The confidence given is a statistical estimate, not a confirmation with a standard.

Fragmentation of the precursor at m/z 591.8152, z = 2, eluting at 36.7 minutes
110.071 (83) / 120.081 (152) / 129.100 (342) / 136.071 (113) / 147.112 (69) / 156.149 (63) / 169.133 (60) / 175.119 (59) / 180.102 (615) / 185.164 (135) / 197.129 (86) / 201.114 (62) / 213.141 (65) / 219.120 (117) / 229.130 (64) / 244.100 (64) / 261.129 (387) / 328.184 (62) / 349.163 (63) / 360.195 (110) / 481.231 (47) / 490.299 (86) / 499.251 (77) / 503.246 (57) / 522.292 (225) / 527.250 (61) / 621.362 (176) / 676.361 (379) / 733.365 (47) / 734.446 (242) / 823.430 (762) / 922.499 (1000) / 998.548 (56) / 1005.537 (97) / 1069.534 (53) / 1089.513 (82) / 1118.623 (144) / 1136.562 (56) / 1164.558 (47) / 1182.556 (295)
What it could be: {"IM[Oxidation]VFGEITTR": "99%"}
Precursor mass error: +3.7 ppm
Backbone bonds with an ion: 6 of 9
Specificity: one end was not made by the enzyme
Peak identities: 120.08 (Imm-F), 175.12 (y1), 197.13 (b2-CH4SO), 261.13 (b2), 360.20 (b3), 490.30 (y4), 676.36 (y6), 823.43 (y7), 922.50 (y8), 1005.54 (y9-CH4SO), 1069.53 (y9)

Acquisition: Enzyme used for proteolysis: trypsin.